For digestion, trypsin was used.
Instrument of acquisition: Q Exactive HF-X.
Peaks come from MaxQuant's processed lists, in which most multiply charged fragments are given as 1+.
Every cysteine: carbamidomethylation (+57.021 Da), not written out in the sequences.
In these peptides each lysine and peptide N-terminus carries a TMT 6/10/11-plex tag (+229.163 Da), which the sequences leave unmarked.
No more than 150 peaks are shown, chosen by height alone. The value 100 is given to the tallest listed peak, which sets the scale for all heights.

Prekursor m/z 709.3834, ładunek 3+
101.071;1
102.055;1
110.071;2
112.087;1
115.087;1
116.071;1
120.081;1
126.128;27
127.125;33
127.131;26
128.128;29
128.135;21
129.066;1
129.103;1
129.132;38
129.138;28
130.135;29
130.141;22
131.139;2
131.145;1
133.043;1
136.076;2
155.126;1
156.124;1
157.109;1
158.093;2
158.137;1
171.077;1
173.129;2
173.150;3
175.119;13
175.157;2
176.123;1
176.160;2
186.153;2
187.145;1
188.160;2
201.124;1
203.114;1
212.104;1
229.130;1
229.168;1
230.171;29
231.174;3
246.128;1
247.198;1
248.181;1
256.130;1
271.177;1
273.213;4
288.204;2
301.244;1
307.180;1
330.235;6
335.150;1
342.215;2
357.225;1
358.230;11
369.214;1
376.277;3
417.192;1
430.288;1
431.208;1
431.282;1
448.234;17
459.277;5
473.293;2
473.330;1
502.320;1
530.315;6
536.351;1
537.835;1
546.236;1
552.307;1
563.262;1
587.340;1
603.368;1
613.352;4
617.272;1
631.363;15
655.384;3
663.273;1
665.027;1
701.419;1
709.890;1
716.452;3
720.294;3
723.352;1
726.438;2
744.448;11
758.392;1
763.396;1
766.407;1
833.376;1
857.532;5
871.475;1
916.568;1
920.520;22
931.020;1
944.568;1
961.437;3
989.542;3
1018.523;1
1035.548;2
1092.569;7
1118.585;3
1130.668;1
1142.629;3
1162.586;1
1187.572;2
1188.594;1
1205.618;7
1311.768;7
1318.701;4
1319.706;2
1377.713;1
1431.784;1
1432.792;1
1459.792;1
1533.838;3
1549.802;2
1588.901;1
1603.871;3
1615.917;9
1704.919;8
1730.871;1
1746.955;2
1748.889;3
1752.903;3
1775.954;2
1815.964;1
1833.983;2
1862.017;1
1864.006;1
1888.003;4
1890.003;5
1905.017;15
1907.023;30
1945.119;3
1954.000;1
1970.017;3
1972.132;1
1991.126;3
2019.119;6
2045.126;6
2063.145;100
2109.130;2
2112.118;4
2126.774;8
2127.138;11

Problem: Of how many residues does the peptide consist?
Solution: Residues: 14.

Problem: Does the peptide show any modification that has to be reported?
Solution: Yes: oxidation on M8.

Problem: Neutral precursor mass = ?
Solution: With 1.00728 as the proton mass, (m/z − 1.00728) × 3 = 2125.128 Da.

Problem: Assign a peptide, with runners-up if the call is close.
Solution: QTATILSM(ox)DKDCLR (confidence 99%)

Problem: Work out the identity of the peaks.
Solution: [(101.071, "Q immonium"), (112.087, "R-NH3 immonium"), (126.128, "reporter"), (127.125, "reporter"), (127.131, "reporter"), (128.128, "reporter"), (128.135, "reporter"), (129.132, "reporter"), (129.138, "reporter"), (130.135, "reporter"), (130.141, "reporter"), (131.139, "reporter"), (131.145, "reporter"), (133.043, "C(cam) immonium"), (157.109, "y1-H2O"), (158.093, "y1-NH3"), (175.119, "y1"), (176.123, "y1+i"), (230.171, "tag ion"), (231.174, "tag ion+i"), (271.177, "y2-NH3"), (288.204, "y2"), (330.235, "a1"), (358.230, "b1"), (431.208, "y3-NH3"), (431.282, "a2"), (448.234, "y3"), (459.277, "b2"), (502.320, "a3"), (530.315, "b3"), (546.236, "y4-NH3"), (563.262, "y4"), (603.368, "a4"), (613.352, "b4-H2O"), (631.363, "b4"), (716.452, "a5"), (726.438, "b5-H2O"), (744.448, "b5"), (857.532, "b6"), (916.568, "a7"), (920.520, "y5"), (944.568, "b7"), (1018.523, "y6-NH3"), (1035.548, "y6"), (1118.585, "y7-CH4SO"), (1142.629, "b9-CH4SO"), (1205.618, "y8-CH4SO"), (1318.701, "y9-CH4SO"), (1319.706, "y9-CH4SO+i"), (1431.784, "y10-CH4SO"), (1432.792, "y10-CH4SO+i"), (1603.871, "y12-CH4SO"), (1704.919, "y13-CH4SO")]

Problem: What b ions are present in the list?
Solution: b1, b2, b3, b4, b5, b6 and b7.